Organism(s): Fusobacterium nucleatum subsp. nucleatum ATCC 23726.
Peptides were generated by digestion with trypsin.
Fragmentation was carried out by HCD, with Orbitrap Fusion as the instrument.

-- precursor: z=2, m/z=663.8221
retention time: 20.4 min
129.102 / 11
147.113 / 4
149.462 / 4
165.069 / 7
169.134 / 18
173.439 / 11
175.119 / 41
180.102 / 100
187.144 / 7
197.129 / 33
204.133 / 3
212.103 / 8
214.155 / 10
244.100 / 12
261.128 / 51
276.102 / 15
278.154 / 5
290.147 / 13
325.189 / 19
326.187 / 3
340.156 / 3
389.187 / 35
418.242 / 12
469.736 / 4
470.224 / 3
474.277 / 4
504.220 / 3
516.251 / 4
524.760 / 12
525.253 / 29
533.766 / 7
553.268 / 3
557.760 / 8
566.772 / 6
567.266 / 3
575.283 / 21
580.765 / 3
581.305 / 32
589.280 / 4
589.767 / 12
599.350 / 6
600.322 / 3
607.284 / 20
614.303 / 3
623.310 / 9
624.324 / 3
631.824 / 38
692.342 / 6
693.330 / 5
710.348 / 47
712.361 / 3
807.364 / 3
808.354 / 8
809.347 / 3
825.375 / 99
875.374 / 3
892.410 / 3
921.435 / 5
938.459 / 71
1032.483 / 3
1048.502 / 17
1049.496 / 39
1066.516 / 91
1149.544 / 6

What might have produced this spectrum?
LM(+15.99)QIDEYKDR - 99%

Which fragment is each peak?
y6 825.375
y8 1066.516
y7 938.459
b2 261.128
y5 710.348
y1 175.119
y8-17 1049.496
prec-64^2 631.824
b3 389.187
b2-64 197.129
y4 581.305
y8-17^2 525.253
y9-64^2 575.283
y9^2 607.284
b3-64 325.189
y8-18 1048.502
internal M(+15.99)Q 276.102
y2 290.147
y8-18^2 524.760
y3 418.242
y6-17 808.354
y8^2 533.766
y5-18 692.342
y7-17 921.435
y7^2 469.736
y6-18 807.364

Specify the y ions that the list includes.
y1, y2, y3, y4, y5, y6, y7, y8 and y9.

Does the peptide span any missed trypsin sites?
The sequence shows 1: after K8.

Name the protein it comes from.
Fe(3+) ions import ATP-binding protein FbpC (fbpC, Q8RGC8), residues 121 to 130.